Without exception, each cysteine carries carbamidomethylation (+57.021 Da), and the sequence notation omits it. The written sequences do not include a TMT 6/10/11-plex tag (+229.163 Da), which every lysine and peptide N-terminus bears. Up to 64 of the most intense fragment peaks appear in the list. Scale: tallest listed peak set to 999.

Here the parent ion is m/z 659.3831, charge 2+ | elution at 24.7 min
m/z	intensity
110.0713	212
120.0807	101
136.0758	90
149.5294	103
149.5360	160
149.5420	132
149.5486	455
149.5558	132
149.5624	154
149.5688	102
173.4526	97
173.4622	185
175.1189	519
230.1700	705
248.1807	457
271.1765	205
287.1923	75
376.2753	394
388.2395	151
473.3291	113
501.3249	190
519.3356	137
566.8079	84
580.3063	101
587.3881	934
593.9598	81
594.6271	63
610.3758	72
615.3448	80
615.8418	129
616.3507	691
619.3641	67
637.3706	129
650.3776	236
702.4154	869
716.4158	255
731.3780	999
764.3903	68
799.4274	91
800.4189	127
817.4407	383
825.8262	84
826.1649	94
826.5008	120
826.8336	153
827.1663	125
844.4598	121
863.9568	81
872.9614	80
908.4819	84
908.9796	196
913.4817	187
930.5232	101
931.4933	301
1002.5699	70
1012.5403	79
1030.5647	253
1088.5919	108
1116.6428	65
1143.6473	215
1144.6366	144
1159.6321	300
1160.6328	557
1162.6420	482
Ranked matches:
#1 GTIN[Deamidated]DISVLR: 99%
Modifications: deamidation on N4; Elemental formula: C54[13C]4H101N14[15N]O19; Precursor error: +1.0 ppm; Explained intensity: 53%; Source protein: Alanyl-tRNA editing protein Aarsd1 (AARSD1, Q9BTE6); Location: 62-71; Measured neutral mass: 1316.752 Da
Labelled peaks: 175.12 y1 | 230.17 intact tag | 271.18 y2-NH3 | 287.19 b1 | 388.24 b2 | 473.33 a3 | 501.32 b3 | 587.39 y5 | 616.35 b4 | 650.38 parent-H2O++ | 702.42 y6 | 731.38 b5 | 799.43 y7-H2O | 800.42 y7-NH3 | 817.44 y7 | 844.46 b6 | 913.48 b7-H2O | 930.52 y8 | 931.49 b7 | 1002.57 a8 | 1030.56 b8 | 1143.65 b9

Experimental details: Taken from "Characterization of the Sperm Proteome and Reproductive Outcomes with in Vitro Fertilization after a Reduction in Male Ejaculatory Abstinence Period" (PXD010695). Organism: Homo sapiens. Conditions of this sample: material: sperm from semen; clinical group: normal. The peptides result from digestion with trypsin. Fragmentation by HCD; spectra measured on Orbitrap Fusion.